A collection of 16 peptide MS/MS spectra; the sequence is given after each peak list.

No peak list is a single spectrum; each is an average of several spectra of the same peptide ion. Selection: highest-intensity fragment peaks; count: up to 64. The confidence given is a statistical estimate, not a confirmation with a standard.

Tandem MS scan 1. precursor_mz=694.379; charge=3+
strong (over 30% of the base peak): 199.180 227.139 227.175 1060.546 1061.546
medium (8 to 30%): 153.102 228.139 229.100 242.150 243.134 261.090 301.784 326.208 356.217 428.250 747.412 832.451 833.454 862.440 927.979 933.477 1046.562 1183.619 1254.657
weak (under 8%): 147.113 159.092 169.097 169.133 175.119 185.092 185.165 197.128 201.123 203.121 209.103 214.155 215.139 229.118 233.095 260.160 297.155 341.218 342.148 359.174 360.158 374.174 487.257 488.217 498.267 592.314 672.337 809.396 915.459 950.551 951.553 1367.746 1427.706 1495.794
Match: LLEMVQLAHLADRYPAQL
Assignment confidence: 0.99
Theoretical neutral mass: 2080.1139 Da; Backbone bonds with an ion: 13 of 17; Source protein: Sulfate/thiosulfate import ATP-binding protein CysA (cysA, P16676)
Ions assigned: 169.10 (int. PA); 199.18 (a2); 209.10 (int. AH); 227.18 (b2); 233.10 (int. EM-CO); 242.15 (y2-H2O); 243.13 (y2-NH3); 260.16 (y2); 261.09 (int. EM); 297.16 (int. PAQ); 341.22 (int. VQL); 342.15 (int. EMV-H2O); 356.22 (b3); 359.17 (int. MVQ); 360.16 (int. EMV); 374.17 (int. LEM); 428.25 (y4); 487.26 (b4); 488.22 (int. EMVQ); 592.31 (y10^2+); 747.41 (y6); 862.44 (y7); 915.46 (y8-H2O); 927.98 (y16^2+); 933.48 (y8); 1046.56 (y9); 1183.62 (y10); 1254.66 (y11); 1367.75 (y12); 1495.79 (y13)

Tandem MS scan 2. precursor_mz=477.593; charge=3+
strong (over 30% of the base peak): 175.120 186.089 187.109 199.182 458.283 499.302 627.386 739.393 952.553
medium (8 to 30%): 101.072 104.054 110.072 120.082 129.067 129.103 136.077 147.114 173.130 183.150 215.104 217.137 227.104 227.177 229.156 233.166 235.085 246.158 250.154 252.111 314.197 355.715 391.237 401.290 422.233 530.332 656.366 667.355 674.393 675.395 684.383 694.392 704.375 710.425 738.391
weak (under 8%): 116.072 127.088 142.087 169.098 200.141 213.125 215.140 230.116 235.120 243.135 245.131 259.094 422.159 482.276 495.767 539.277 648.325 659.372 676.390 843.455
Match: LLEEYVGQPQVR
Assignment confidence: 0.90
Theoretical neutral mass: 1429.7565 Da; Backbone bonds with an ion: 5 of 11; Source protein: Holliday junction branch migration complex subunit RuvB (ruvB, P0A812)
Ions assigned: 101.07 (Q immonium); 136.08 (Y immonium); 175.12 (y1); 199.18 (a2); 227.18 (b2); 250.15 (y4^2+); 422.16 (int. EEY); 482.28 (y4-NH3); 499.30 (y4); 648.33 (b5); 667.36 (y6-NH3); 684.38 (y6)

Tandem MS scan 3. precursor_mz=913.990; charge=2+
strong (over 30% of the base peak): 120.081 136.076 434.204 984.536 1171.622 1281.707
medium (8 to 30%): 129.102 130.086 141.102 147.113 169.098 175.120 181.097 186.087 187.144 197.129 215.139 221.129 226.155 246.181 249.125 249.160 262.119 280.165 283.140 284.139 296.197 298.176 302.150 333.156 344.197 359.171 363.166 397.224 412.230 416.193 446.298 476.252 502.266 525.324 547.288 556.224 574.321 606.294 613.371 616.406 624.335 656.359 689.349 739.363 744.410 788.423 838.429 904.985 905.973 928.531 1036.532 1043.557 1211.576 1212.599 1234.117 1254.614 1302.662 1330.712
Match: KPWIMPDEVDVATVVK
Assignment confidence: 0.99
Theoretical neutral mass: 1825.9648 Da; Backbone bonds with an ion: 8 of 15; Source protein: Uncharacterized protein YjdI (yjdI, P0AF59)
Ions assigned: 129.10 (y1-H2O); 130.09 (y1-NH3); 147.11 (y1); 226.16 (b2); 246.18 (y2); 412.23 (b3); 446.30 (y4); 525.32 (b4); 606.29 (b10^2+); 616.41 (y6); 656.36 (b5); 904.99 (precursor-H2O^2+); 1171.62 (y11); 1211.58 (b10); 1212.60 (b10 M+1); 1302.66 (y12)

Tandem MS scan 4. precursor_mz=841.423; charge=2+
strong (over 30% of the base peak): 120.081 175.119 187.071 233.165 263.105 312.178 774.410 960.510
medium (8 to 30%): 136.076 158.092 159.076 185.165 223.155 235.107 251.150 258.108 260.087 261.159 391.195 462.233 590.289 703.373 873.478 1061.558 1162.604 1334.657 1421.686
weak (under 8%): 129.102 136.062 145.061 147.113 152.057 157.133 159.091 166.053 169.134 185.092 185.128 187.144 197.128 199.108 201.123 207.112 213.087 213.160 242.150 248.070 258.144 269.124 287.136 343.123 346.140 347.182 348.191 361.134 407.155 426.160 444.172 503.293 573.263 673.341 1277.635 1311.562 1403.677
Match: LFSGDTTSVALQASER
Assignment confidence: 0.99
Theoretical neutral mass: 1680.8319 Da; Backbone bonds with an ion: 13 of 15
Ions assigned: 120.08 (F immonium); 145.06 (int. SG); 157.13 (int. AL-CO); 158.09 (y1-NH3); 159.08 (int. AS); 175.12 (y1); 185.13 (int. AL); 207.11 (int. FS-CO); 233.17 (a2); 235.11 (int. FS); 242.15 (int. LQ); 258.14 (int. SVA); 260.09 (int. SGD); 261.16 (b2); 287.14 (y2-NH3); 348.19 (b3); 361.13 (int. SGDT); 391.20 (y3); 407.16 (int. FSGD); 462.23 (y4); 573.26 (y5-NH3); 590.29 (y5); 703.37 (y6); 774.41 (y7); 873.48 (y8); 960.51 (y9); 1061.56 (y10); 1162.60 (y11); 1277.64 (y12); 1334.66 (y13); 1403.68 (y14-H2O); 1421.69 (y14)

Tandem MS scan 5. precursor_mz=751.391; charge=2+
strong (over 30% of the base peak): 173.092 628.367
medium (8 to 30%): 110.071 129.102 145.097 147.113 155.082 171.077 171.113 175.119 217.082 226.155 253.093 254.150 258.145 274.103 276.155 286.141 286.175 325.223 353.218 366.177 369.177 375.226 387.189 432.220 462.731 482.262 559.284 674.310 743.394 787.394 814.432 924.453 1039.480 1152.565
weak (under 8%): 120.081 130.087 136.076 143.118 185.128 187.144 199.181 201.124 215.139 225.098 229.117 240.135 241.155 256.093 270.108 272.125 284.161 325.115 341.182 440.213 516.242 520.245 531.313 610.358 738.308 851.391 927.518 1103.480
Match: LGDTSTLADPGVVEK
Assignment confidence: 0.99
Theoretical neutral mass: 1500.7672 Da; Backbone bonds with an ion: 11 of 14; Source protein: Acetyl-coenzyme A synthetase (acs, P27550)
Ions assigned: 129.10 (y1-H2O); 130.09 (y1-NH3); 143.12 (a2); 147.11 (y1); 171.11 (b2); 254.15 (int. PGV); 256.09 (int. GDT-H2O); 258.15 (a3); 270.11 (int. DPG); 274.10 (int. GDT); 276.16 (y2); 286.14 (b3); 286.18 (int. TLA); 353.22 (int. PGVV); 369.18 (b4-H2O); 375.23 (y3); 387.19 (b4); 482.26 (int. PGVVE); 531.31 (y5); 610.36 (y6-H2O); 628.37 (y6); 743.39 (y7); 814.43 (y8); 927.52 (y9)

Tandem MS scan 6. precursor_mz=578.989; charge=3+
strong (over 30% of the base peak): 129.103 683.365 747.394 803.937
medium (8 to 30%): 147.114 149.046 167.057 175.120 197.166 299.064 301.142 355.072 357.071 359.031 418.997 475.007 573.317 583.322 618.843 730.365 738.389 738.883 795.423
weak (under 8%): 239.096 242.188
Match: KLQEAVSFVHQHRR
Assignment confidence: 0.90
Theoretical neutral mass: 1733.9438 Da; Backbone bonds with an ion: 6 of 13; Source protein: Ubiquinone biosynthesis protein UbiU (ubiU, P45527)
Ions assigned: 175.12 (y1); 242.19 (b2); 573.32 (precursor-NH3^3+); 583.32 (y9^2+); 618.84 (y10^2+); 683.37 (y11^2+); 738.39 (y12-H2O^2+); 738.88 (y12-NH3^2+); 747.39 (y12^2+); 795.42 (y13-NH3^2+); 803.94 (y13^2+)

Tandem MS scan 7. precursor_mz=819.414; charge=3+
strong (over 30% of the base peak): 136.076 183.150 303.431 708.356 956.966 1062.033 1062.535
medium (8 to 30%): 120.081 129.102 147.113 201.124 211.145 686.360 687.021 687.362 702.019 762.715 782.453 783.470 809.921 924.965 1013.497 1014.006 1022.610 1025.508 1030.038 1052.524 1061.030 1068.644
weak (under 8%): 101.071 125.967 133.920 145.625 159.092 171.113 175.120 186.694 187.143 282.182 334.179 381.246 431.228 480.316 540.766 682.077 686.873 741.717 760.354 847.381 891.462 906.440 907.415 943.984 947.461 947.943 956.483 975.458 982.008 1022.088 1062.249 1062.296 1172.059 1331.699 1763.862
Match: LGYPITDDLDVYTRLGGM[Oxidation]VWR
Assignment confidence: 0.90
Theoretical neutral mass: 2455.2206 Da; Backbone bonds with an ion: 6 of 20
Ions assigned: 136.08 (Y immonium); 159.09 (W immonium); 171.11 (b2); 175.12 (y1); 334.18 (b3); 431.23 (b4); 708.36 (y18^3+); 762.72 (y19^3+); 906.44 (y15^2+); 924.97 (y16-CH4SO^2+); 956.97 (y16^2+); 1013.50 (y17^2+); 1014.01 (y17^2+ M+1); 1030.04 (y18-CH4SO^2+); 1062.03 (y18^2+); 1062.54 (y18^2+ M+1)

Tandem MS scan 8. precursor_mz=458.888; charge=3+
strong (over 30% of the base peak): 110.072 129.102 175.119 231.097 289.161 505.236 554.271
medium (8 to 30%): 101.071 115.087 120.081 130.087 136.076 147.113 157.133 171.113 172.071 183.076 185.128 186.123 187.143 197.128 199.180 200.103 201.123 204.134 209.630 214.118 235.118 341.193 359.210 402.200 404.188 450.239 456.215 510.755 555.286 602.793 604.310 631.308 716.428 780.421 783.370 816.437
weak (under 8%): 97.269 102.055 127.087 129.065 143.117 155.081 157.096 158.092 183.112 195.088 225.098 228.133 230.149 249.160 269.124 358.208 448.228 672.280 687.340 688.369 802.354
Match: LADDEQVVTN[Deamidated]GGR
Assignment confidence: 0.99
Theoretical neutral mass: 1373.6423 Da; Backbone bonds with an ion: 7 of 12; Source protein: Phosphoribosylamine--glycine ligase (purD, P15640)
Ions assigned: 101.07 (Q immonium); 102.06 (E immonium); 157.13 (a2); 158.09 (y1-NH3); 175.12 (y1); 185.13 (b2); 289.16 (y3); 404.19 (y4); 505.24 (y5); 604.31 (y6); 672.28 (b6)

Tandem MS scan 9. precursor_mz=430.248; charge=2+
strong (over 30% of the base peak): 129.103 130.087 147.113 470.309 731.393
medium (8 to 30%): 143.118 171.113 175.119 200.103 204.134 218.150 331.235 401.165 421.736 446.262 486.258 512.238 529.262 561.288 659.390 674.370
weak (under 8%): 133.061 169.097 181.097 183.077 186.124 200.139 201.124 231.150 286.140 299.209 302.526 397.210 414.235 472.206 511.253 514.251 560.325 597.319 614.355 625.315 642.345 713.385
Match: KGLDDLAK
Assignment confidence: 0.99
Theoretical neutral mass: 858.4811 Da; Backbone bonds with an ion: 7 of 7; Source protein: Pyruvate dehydrogenase [ubiquinone] (poxB, P07003)
Ions assigned: 129.10 (y1-H2O); 130.09 (y1-NH3); 143.12 (int. GL-CO); 147.11 (y1); 169.10 (b2-NH3); 171.11 (int. GL); 186.12 (b2); 200.14 (y2-H2O); 201.12 (y2-NH3); 218.15 (y2); 286.14 (int. GLD); 299.21 (b3); 331.24 (y3); 397.21 (b4-NH3); 401.17 (int. GLDD); 414.24 (b4); 421.74 (precursor-NH3^2+); 446.26 (y4); 511.25 (b5-H2O); 512.24 (b5-NH3); 529.26 (b5); 561.29 (y5); 614.36 (a6); 625.32 (b6-NH3); 642.35 (b6); 674.37 (y6); 713.39 (b7); 731.39 (y7)

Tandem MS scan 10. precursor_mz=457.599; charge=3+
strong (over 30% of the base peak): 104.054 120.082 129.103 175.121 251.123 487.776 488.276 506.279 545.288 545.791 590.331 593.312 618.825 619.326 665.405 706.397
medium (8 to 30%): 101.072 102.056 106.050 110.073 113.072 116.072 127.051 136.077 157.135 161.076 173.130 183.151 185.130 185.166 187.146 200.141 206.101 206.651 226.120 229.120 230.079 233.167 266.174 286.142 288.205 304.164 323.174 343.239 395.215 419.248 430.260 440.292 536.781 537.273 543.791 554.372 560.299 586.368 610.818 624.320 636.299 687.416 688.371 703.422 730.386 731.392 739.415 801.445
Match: KLTPPQISSLMR
Assignment confidence: 0.99
Theoretical neutral mass: 1369.7752 Da; Backbone bonds with an ion: 7 of 11
Ions assigned: 101.07 (Q immonium); 104.05 (M immonium); 175.12 (y1); 323.17 (int. PPQ); 343.24 (b3); 419.25 (y3); 440.29 (b4); 488.28 (y4-H2O); 506.28 (y4); 590.33 (b11-NH3^2+); 593.31 (y5); 665.41 (b6); 706.40 (y6)

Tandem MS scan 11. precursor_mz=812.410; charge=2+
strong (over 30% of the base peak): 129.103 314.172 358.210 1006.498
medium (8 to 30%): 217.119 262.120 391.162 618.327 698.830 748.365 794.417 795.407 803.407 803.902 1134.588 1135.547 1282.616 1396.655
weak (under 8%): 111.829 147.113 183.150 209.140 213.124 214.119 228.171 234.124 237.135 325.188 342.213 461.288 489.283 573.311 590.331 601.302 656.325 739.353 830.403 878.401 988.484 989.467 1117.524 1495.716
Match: KVNFEPDSAFRGEK
Assignment confidence: 0.99
Theoretical neutral mass: 1622.8053 Da; Backbone bonds with an ion: 9 of 13; Source protein: Ribonuclease R (rnr, P21499)
Ions assigned: 129.10 (y1-H2O); 147.11 (y1); 214.12 (int. VN); 228.17 (b2); 234.12 (int. NF-CO); 262.12 (int. NF); 325.19 (b3-NH3); 342.21 (b3); 391.16 (int. NFE); 461.29 (a4); 489.28 (b4); 590.33 (a5); 601.30 (b5-NH3); 618.33 (b5); 698.83 (y12^2+); 739.35 (b13^2+); 748.37 (y13^2+); 794.42 (y7); 795.41 (y7 M+1); 803.41 (precursor-H2O^2+); 803.90 (precursor-NH3^2+); 830.40 (b7); 988.48 (b9); 989.47 (y9-NH3); 1006.50 (y9); 1117.52 (b10-H2O); 1135.55 (b10); 1282.62 (y11); 1396.66 (y12); 1495.72 (y13)

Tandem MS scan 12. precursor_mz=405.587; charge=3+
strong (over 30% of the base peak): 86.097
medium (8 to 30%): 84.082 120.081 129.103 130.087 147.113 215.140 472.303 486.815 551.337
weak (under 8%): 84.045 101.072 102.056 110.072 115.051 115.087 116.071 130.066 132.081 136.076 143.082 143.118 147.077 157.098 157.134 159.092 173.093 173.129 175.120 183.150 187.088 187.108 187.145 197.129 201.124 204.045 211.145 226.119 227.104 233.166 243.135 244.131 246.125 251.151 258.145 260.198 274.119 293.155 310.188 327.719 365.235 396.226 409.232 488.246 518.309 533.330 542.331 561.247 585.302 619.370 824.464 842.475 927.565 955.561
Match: LELRGLATTIK
Assignment confidence: 0.99
Theoretical neutral mass: 1213.7394 Da; Backbone bonds with an ion: 5 of 10; Source protein: DNA-directed RNA polymerase subunit beta' (rpoC, P0A8T7)
Ions assigned: 84.05 (E-H2O immonium); 84.08 (K-NH3 immonium); 86.10 (L/I immonium); 102.06 (E immonium); 129.10 (y1-H2O); 130.09 (y1-NH3); 147.11 (y1); 173.09 (int. AT); 215.14 (a2); 243.14 (b2); 260.20 (y2); 486.82 (y9^2+); 533.33 (y5); 542.33 (y10-H2O^2+); 551.34 (y10^2+); 927.57 (a9); 955.56 (b9)

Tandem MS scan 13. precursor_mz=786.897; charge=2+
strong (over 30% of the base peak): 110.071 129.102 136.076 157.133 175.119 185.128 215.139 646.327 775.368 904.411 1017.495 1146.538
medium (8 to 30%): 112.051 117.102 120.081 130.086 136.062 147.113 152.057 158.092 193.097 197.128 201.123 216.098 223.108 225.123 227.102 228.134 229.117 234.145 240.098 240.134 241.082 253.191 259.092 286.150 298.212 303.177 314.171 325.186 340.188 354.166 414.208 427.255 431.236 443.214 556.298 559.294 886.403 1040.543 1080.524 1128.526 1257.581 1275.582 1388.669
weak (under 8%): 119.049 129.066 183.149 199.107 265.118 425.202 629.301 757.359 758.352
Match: LALEELEESQQQR
Assignment confidence: 0.99
Theoretical neutral mass: 1571.7791 Da; Backbone bonds with an ion: 11 of 12
Ions assigned: 157.13 (a2); 158.09 (y1-NH3); 175.12 (y1); 185.13 (b2); 216.10 (int. SQ); 241.08 (int. EE-H2O); 259.09 (int. EE); 286.15 (y2-NH3); 298.21 (b3); 303.18 (y2); 314.17 (int. ALE); 414.21 (y3-NH3); 427.26 (b4); 431.24 (y3); 443.21 (int. ALEE); 556.30 (b5); 559.29 (y4); 629.30 (y5-NH3); 646.33 (y5); 757.36 (y6-H2O); 758.35 (y6-H2O M+1); 775.37 (y6); 886.40 (y7-H2O); 904.41 (y7); 1017.50 (y8); 1128.53 (y9-H2O); 1146.54 (y9); 1257.58 (y10-H2O); 1275.58 (y10); 1388.67 (y11)

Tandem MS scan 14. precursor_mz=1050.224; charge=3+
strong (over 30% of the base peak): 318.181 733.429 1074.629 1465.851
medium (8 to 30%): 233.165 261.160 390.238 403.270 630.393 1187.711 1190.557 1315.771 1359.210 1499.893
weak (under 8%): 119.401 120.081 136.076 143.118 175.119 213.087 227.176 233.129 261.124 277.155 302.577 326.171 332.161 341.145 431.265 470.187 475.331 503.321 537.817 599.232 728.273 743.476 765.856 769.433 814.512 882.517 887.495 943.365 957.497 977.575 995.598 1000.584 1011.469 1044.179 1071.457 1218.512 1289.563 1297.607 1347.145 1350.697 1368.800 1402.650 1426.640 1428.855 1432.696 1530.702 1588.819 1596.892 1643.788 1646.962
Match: LFGIPDQEEETN[Deamidated]KFAIQIPYALGIIATR
Assignment confidence: 0.99
Theoretical neutral mass: 3147.6492 Da; Backbone bonds with an ion: 14 of 27; Source protein: Cytochrome bd-I ubiquinol oxidase subunit 1 (cydA, P0ABJ9)
Ions assigned: 120.08 (F immonium); 136.08 (Y immonium); 175.12 (y1); 213.09 (int. PD); 227.18 (int. II); 233.13 (int. PY-CO); 233.17 (a2); 261.12 (int. PY); 261.16 (b2); 318.18 (b3); 326.17 (int. IPD); 332.16 (int. PYA); 341.15 (int. PDQ); 403.27 (a4); 431.27 (b4); 470.19 (int. PDQE); 537.82 (y10^2+); 599.23 (int. PDQEE); 630.39 (y6); 728.27 (int. PDQEEE); 743.48 (y7); 814.51 (y8); 977.58 (y9); 1011.47 (b9-H2O); 1074.63 (y10); 1187.71 (y11); 1315.77 (y12); 1350.70 (y24-H2O^2+); 1428.86 (y13); 1499.89 (y14); 1646.96 (y15)

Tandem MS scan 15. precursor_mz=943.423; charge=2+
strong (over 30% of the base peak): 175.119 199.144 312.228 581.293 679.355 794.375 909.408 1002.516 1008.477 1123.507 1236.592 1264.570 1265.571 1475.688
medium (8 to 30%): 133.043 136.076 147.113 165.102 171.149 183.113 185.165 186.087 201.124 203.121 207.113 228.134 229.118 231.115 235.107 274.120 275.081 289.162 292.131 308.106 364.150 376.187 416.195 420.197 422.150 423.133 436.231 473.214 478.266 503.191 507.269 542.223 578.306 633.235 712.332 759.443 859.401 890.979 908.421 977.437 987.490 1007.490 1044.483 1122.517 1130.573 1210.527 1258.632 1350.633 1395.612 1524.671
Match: LDFC[Carbamidomethyl]NLDVN[Deamidated]DTAAFNR
Assignment confidence: 0.99
Theoretical neutral mass: 1884.8312 Da; Backbone bonds with an ion: 14 of 15
Ions assigned: 133.04 (C(cam) immonium); 175.12 (y1); 201.12 (a2); 229.12 (b2); 289.16 (y2); 376.19 (b3); 422.15 (int. FC[Carbamidomethyl]N); 423.13 (int. DFC[Carbamidomethyl]); 436.23 (y3); 503.19 (int. C[Carbamidomethyl]NLD); 507.27 (y4); 578.31 (y5); 633.24 (b5-NH3); 679.36 (y6); 794.38 (y7); 909.41 (y8); 977.44 (b8); 1008.48 (y9); 1123.51 (y10); 1236.59 (y11); 1350.63 (y12)

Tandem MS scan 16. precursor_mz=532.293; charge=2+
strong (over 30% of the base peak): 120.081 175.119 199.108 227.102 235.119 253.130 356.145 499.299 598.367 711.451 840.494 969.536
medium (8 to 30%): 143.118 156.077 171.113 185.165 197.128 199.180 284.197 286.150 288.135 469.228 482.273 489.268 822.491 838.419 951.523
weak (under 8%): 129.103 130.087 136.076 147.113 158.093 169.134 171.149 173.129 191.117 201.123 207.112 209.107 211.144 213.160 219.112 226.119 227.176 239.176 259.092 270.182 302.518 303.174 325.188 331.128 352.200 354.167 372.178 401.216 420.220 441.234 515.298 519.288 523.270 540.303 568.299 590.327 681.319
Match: LGLVDDVVPH
Assignment confidence: 0.99
Theoretical neutral mass: 1062.5710 Da; Backbone bonds with an ion: 6 of 9; Source protein: Fatty acid oxidation complex subunit alpha (fadJ, P77399)
Ions assigned: 143.12 (a2); 156.08 (y1); 171.11 (b2); 235.12 (y2-H2O); 253.13 (y2); 284.20 (b3); 352.20 (y3); 681.32 (y6)

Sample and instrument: Derived from Escherichia coli. Fragmentation = HCD.